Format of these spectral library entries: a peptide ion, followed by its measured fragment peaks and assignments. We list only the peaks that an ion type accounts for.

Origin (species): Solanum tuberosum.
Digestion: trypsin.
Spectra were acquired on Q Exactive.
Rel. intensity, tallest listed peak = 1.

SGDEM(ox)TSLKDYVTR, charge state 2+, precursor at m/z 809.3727
102.0547|0.076 imm(E)
136.0765|0.186 imm(Y)
175.1196|0.379 y1
244.1314|0.116 internal KD
249.0897|0.080 internal M(ox)T
260.0909|0.384 b3
375.2351|0.127 y3
389.1331|0.193 b4
538.2991|0.622 y4
541.7967|0.073 y9^2+
583.3116|0.141 y10-CH4SO^2+
615.3113|0.120 y10^2+
647.8340|0.161 y11-CH4SO^2+
653.3245|0.442 y5
679.8329|0.124 y11^2+
777.3749|1.000 p-CH4SO^2+
781.4196|0.454 y6
800.3758|0.144 p-H2O^2+
894.5046|0.274 y7
981.5366|0.483 y8
1016.4529|0.061 b10-CH4SO
1082.5845|0.423 y9
1165.6195|0.157 y10-CH4SO
Est. probability: 99%